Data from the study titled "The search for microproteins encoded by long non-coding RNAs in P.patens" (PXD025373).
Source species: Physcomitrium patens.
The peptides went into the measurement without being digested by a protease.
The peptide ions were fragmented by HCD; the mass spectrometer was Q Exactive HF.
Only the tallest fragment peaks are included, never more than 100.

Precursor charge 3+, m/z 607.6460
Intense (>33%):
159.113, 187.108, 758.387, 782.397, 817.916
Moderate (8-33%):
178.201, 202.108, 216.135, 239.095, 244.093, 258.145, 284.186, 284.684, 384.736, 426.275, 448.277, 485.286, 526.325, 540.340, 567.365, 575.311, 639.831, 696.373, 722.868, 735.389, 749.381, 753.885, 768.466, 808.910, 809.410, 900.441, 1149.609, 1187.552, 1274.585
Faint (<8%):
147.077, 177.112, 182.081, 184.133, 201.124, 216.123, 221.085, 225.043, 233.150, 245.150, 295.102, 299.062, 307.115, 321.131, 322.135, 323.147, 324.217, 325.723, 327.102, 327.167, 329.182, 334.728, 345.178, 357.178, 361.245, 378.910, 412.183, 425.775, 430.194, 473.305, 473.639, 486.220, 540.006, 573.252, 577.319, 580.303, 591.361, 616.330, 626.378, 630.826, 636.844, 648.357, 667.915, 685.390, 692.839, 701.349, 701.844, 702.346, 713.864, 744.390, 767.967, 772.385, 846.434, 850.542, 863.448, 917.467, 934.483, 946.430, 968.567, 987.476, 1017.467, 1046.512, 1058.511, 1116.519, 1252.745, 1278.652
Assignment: SVAGDLESKAQSAESKLT (0.99)
Formula: C75H129N21O31 | Precursor error: -0.1 ppm | Intensity explained: 52% | Backbone bonds with an ion: 14 of 17 | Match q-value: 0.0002 | Protein's organism: Physcomitrium patens | Precursor neutral mass: 1819.916 Da | Stretches of unproven order: S1-V2, S8-K9, L17-T18
Marked peaks:
ion	m/z
y2	233.150
y3	361.245
y4	448.277
y5	577.319
y6	648.357
y7	735.389
y8	863.448
y9	934.483
y11	1149.609
y11²⁺	575.311
y12	1278.652
y12²⁺	639.831
y13²⁺	696.373
y14²⁺	753.885
y15²⁺	782.397
y16²⁺	817.916
b2	187.108
b3	258.145
b5	430.194
y9-NH3	917.467
y12-H2O²⁺	630.826
y16-H2O²⁺	808.910
y16-NH3²⁺	809.410
b5-H2O	412.183
a2	159.113
int SK	216.135
int AGD	244.093
int ESK-H2O	327.167
int ESK	345.178
int AGDL	357.178